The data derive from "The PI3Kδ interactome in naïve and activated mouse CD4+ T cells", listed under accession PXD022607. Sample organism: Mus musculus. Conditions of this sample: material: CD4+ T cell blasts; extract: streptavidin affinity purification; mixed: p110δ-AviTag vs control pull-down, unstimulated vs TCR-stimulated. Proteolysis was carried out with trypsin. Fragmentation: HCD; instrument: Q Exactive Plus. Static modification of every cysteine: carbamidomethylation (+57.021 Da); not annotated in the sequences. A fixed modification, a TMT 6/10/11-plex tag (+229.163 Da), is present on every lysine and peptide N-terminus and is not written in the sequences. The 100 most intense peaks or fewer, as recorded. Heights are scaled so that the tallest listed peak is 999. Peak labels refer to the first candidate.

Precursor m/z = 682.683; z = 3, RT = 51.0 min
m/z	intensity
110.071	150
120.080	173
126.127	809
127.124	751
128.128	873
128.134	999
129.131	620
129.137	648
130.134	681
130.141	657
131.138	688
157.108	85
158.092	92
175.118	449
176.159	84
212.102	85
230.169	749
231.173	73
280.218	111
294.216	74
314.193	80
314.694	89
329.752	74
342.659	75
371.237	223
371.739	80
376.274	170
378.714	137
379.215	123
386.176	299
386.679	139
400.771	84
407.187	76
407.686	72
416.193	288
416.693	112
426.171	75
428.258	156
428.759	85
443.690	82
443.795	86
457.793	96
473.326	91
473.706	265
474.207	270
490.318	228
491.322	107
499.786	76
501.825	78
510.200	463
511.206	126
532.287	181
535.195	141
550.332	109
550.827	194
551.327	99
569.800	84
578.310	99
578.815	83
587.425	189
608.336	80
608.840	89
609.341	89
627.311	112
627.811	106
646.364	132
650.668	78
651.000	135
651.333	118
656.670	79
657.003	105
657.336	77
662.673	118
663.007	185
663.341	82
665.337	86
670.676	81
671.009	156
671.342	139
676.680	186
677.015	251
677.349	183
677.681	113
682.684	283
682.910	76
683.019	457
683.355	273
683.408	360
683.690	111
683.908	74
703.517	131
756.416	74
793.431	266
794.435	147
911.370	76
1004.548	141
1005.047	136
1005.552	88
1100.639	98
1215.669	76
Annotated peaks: 120.080 is imm(F), 126.127 is reporter ion, 127.124 is reporter ion, 128.128 is reporter ion, 128.134 is reporter ion, 129.131 is reporter ion, 129.137 is reporter ion, 130.134 is reporter ion, 130.141 is reporter ion, 131.138 is reporter ion, 157.108 is y1-H2O, 158.092 is y1-NH3, 175.118 is y1, 230.169 is cleaved tag, 231.173 is cleaved tag isotope, 294.216 is b1²⁺, 400.771 is b3²⁺, 457.793 is b4²⁺, 473.706 is y7²⁺, 474.207 is y7²⁺ isotope, 532.287 is y4-NH3, 550.827 is b6²⁺, 551.327 is b6²⁺ isotope, 587.425 is b1, 627.311 is b7²⁺, 627.811 is b7²⁺ isotope, 646.364 is y5, 676.680 is prec-H2O³⁺, 677.015 is prec-H2O³⁺ isotope, 677.349 is prec-H2O³⁺ 2nd isotope, 677.681 is prec-H2O³⁺ 3rd isotope, 682.684 is prec³⁺, 683.019 is prec³⁺ isotope, 683.355 is prec³⁺ 2nd isotope, 683.690 is prec³⁺ 3rd isotope, 793.431 is y6, 794.435 is y6 isotope, 1100.639 is b6
First choice: KVNNADDFPNLFR plus a calcium ion in place of two protons (+37.947 Da), site not determined
ID confidence: fairly high, 90%
Competing matches: n/a
From protein: Acetyl-CoA carboxylase 1 (Acaca, Q5SWU9)
Protein positions: 322-334
Species: Mus musculus
Measured neutral mass: 2045.027 Da